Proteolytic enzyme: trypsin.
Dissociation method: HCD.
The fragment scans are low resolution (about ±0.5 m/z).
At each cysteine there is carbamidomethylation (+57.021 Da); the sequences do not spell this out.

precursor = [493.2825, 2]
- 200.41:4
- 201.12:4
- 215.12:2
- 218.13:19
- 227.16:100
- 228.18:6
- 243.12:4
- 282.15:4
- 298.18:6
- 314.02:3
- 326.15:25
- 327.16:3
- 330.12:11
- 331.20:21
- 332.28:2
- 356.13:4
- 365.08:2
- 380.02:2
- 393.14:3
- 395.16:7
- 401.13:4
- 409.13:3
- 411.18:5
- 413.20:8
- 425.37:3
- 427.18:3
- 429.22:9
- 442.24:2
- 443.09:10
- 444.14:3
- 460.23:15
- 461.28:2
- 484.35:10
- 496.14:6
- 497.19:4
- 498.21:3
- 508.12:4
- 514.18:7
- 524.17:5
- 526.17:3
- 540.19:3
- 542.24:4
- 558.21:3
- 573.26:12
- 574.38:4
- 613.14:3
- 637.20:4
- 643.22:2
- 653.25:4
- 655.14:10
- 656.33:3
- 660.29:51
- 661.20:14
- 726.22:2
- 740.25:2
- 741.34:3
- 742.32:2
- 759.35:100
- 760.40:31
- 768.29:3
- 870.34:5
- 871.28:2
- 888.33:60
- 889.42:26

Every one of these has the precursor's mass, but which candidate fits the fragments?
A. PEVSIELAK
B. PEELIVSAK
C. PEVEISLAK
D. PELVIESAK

The answer is A, PEVSIELAK.

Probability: 0.99
Interpreted peaks:
218.13,y2 +AK
331.20,y3 +L
460.23,y4 +E
573.26,y5 +I
660.29,y6 +S
759.35,y7 +V
888.33,y8 +E
227.16,b2 +PE
326.15,b3 +V
413.20,b4 +S
526.17,b5 +I
655.14,b6 +E
768.29,b7 +L
201.12,y2-NH3
442.24,y4-H2O
443.09,y4-NH3
741.34,y7-H2O
395.16,b4-H2O
637.20,b6-H2O
298.18,a3
484.35,precursor-H2O(2+)
444.14,y4-NH3 isotope
461.28,y4 isotope
574.38,y5 isotope
656.33,b6 isotope
661.20,y6 isotope
760.40,y7 isotope
889.42,y8 isotope